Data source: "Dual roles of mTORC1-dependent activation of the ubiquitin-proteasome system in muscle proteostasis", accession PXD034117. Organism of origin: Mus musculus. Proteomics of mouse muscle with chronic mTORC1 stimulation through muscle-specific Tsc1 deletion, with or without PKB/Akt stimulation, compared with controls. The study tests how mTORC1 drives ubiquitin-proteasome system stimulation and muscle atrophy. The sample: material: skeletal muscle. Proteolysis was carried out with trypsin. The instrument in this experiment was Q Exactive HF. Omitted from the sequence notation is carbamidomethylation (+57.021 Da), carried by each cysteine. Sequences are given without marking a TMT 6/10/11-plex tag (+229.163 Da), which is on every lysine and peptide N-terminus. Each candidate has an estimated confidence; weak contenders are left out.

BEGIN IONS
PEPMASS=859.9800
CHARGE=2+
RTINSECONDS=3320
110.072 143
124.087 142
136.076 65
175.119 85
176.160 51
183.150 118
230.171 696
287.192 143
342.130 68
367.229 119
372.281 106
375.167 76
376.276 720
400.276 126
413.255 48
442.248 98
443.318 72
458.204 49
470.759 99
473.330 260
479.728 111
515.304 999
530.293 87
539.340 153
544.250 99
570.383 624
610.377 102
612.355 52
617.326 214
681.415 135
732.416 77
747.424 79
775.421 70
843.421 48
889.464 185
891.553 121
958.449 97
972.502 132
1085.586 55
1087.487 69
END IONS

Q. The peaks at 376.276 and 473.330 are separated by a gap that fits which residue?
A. The observed gap, 97.054, agrees with the residue mass of proline (P), 97.053.

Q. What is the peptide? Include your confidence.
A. GLDPYNM(ox)LPPK (90%)

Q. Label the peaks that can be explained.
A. {"376.28": "y(1)", "473.33": "y(2)", "570.38": "y(3)", "287.19": "b(1)", "400.28": "b(2)", "515.30": "b(3)", "612.36": "b(4)", "775.42": "b(5)", "889.46": "b(6)", "972.50": "b(7)-CH4SO", "1085.59": "b(8)-CH4SO", "372.28": "a(2)", "747.42": "a(5)", "375.17": "PYN internal", "136.08": "immonium Y", "230.17": "whole tag"}

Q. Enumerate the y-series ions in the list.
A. y1, y2 and y3.

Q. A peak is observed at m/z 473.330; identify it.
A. The peak at m/z 473.330 is the ion y(2), which here means the last 2 residues (PK), charge 1+.

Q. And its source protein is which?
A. Cytochrome c oxidase subunit 5B, mitochondrial (Cox5b, P19536), residues 57 to 67 (not unique: other genes encoding it, 1).

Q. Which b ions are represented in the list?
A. b1, b2, b3, b4, b5 and b6.